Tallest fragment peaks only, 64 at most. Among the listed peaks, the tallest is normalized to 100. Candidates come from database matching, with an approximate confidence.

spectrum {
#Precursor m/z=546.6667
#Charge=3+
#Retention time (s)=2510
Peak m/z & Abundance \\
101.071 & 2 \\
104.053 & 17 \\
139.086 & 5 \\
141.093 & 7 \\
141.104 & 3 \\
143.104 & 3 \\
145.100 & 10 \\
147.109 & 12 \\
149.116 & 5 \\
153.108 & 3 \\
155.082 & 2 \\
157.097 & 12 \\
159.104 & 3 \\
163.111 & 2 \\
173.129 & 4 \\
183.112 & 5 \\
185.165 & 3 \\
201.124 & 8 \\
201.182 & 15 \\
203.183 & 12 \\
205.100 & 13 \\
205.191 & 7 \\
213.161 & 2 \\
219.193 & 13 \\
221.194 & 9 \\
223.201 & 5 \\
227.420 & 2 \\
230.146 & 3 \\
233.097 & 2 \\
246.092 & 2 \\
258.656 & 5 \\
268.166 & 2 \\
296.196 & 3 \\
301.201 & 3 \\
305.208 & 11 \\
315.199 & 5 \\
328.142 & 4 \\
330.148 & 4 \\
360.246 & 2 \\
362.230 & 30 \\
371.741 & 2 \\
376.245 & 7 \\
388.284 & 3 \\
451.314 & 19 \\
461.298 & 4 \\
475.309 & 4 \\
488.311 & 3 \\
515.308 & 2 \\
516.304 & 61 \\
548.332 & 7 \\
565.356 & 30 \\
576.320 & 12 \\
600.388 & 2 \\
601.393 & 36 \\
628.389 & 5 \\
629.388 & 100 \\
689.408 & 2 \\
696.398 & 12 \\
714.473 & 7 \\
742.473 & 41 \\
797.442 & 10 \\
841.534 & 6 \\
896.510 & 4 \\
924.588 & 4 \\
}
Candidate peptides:
1) (itraq8)-GPGLIVTMNK(itraq8) 99%
Error: -0.8 ppm
Matched intensity: 64%
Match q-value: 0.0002
Precursor neutral mass: 1636.978 Da
Order not fixed by the main ion series: P2-G3
Labelled peaks: 451.31 [y(1)], 565.36 [y(2)], 696.40 [y(3)], 797.44 [y(4)], 896.51 [y(5)], 362.23 [b(1)], 516.30 [b(3)], 629.39 [b(4)], 742.47 [b(5)], 841.53 [b(6)], 548.33 [y(2)-NH3], 488.31 [a(3)], 601.39 [a(4)], 714.47 [a(5)], 183.11 [internal VT-H2O], 201.12 [internal VT], 268.17 [internal PGL], 104.05 [imm M], 305.21 [tag ion]

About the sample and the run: The analysed material came from Capra hircus. Sample conditions: strain: Anhui white goat; material: ovary; itraq mix: prepubertal and pubertal ovaries. Enzyme: trypsin. Instrument used: Q Exactive HF.